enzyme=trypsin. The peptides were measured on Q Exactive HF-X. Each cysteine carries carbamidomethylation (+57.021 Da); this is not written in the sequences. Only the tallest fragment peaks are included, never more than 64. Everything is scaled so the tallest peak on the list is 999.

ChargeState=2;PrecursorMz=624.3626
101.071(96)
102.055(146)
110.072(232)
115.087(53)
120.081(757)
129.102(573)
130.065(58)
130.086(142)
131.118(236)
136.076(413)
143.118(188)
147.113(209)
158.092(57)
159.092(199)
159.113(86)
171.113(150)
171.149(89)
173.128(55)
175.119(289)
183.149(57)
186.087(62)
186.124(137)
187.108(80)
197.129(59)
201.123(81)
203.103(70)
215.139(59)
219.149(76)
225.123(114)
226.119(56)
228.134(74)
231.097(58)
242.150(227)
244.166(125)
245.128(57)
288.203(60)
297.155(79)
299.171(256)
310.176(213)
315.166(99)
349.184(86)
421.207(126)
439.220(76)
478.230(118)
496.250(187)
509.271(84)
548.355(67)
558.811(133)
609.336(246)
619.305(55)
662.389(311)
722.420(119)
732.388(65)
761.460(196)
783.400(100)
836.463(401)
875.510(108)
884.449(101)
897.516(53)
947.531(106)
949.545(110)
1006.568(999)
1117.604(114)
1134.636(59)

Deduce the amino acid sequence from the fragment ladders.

The precursor m/z of 624.3626 at charge 2+ translates to a neutral mass of 1246.711 Da.

The y ladder begins at 19.018 (water plus a proton) and is read from the C-terminus:
y1 175.119: +156.101 = R
y3 349.184: +174.065 = possibly S + S
y4 496.250: +147.066 = F
y5 609.336: +113.086 = L/I
y6 722.420: +113.084 = L/I
y7 836.463: +114.043 = N
y8 949.545: +113.082 = L/I
y9 1006.568: +57.023 = G
y10 1134.636: +128.068 = Q
Last y ion to MH+: 113.08 = L/I

Reading the b ions from the N-terminus, with a proton (1.007) as the start:
b2 242.150: +241.143 = a gap, perhaps L/I + Q
b3 299.171: +57.021 = G

From these steps alone: LQGLNLLF<174.065>R. L is written for L/I.

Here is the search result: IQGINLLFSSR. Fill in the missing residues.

SS weighs 174.064, for the gap of 174.065.
Whole peptide: calculated 1246.703 Da, measured 1246.711.

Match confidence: very strong, 99%
Fragment annotation:
101.071: imm Q
120.081: imm F
143.118: int. GI-CO
158.092: y1-NH3+
171.113: int. GI
175.119: y1+
186.087: int. QG
225.123: b2-NH3+
228.134: int. IN
242.150: b2+
299.171: b3+
349.184: y3+
496.250: y4+
509.271: b5-NH3+
558.811: y10-H2O++
609.336: y5+
722.420: y6+
836.463: y7+
949.545: y8+
1006.568: y9+
1117.604: y10-NH3+
1134.636: y10+